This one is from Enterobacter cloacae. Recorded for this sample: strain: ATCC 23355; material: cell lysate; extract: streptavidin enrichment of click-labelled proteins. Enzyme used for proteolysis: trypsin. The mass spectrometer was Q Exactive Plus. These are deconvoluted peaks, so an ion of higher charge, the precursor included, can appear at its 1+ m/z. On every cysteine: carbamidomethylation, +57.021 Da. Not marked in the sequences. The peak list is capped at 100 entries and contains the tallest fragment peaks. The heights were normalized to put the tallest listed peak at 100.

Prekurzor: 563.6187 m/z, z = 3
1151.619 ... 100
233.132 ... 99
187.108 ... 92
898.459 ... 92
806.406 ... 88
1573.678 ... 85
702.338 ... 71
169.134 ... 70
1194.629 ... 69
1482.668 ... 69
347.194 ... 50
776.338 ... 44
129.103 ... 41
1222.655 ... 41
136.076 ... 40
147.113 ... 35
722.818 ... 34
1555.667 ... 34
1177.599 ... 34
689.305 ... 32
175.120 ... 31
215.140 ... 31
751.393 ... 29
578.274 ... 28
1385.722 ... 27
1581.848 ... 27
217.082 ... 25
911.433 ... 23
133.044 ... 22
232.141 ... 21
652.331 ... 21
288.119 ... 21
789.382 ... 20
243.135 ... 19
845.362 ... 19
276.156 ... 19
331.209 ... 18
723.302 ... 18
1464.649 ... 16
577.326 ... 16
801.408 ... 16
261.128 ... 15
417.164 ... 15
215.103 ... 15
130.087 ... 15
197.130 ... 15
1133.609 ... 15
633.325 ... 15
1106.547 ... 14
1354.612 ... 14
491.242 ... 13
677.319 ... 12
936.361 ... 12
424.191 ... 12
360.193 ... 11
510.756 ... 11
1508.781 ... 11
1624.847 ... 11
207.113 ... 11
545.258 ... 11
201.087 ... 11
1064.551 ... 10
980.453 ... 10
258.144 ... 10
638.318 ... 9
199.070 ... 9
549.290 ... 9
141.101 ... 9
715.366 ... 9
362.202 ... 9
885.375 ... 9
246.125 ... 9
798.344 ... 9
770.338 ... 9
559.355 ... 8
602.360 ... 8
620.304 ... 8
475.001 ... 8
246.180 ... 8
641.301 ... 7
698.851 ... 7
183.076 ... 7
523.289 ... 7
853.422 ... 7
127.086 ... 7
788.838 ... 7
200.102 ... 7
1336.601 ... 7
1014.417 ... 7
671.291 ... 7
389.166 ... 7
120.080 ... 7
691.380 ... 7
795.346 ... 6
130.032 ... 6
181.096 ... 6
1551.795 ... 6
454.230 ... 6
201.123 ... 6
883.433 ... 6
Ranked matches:
1. M[Oxidation]IYAPTQEHGK[Carbamyl]QVK (fair)
Observed mass: 1687.834 Da
Interpreted peaks: 147.11 -> y1 +K, 246.18 -> y2 +V, 602.36 -> y5 +GK[Carbamyl]Q, 549.29 -> y9^2, 1194.63 -> y10 +P, 633.33 -> y11^2 +A, 261.13 -> b2 +M[Oxidation]I, 424.19 -> b3 +Y, 129.10 -> y1-H2O, 130.09 -> y1-NH3, 1177.60 -> y10-NH3, 197.13 -> b2-CH4SO, 360.19 -> b3-CH4SO, 233.13 -> a2, 136.08 -> immonium Y